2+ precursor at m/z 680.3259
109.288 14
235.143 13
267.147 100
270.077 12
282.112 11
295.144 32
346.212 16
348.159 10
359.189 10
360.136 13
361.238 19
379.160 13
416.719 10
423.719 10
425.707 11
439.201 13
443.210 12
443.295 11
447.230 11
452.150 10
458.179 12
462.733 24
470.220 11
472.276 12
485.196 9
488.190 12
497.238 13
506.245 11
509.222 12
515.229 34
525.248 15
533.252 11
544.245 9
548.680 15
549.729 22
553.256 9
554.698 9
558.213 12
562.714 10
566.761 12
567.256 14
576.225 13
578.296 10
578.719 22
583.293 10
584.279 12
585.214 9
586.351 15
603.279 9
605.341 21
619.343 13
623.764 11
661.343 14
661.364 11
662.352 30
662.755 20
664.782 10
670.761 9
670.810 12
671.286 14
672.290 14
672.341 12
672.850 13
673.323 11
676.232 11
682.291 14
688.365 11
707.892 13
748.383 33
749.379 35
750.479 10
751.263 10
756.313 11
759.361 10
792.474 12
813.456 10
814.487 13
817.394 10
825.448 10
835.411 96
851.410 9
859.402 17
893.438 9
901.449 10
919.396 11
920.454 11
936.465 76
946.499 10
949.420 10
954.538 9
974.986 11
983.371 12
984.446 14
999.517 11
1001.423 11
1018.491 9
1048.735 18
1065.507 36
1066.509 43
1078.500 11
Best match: FFETSSGNELTK
Conf.: confident
Alternatives: none close
Modifications: none | Elemental formula: C60H90N14O22 | Theoretical neutral mass: 1358.6354 Da | Backbone bonds with an ion: 7 of 11 | Species: Schizosaccharomyces pombe | Residues whose order the peaks leave open: N8-E9, L10-K12
Assignments:
361.238  y3
661.343  y6
748.383  y7
835.411  y8
936.465  y9
1065.507  y10
533.252  y10^2
295.144  b2
756.313  b7
472.276  y4-18
817.394  y8-18
267.147  a2
1066.509  y10+i

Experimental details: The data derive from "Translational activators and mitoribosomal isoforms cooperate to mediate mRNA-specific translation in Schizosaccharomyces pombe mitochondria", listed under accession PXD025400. Source organism: Schizosaccharomyces pombe 927. Conditions of this sample: material: mitochondria; extract: anti-cMyc immunoprecipitate. Digestion was done with trypsin. Run on timsTOF Pro.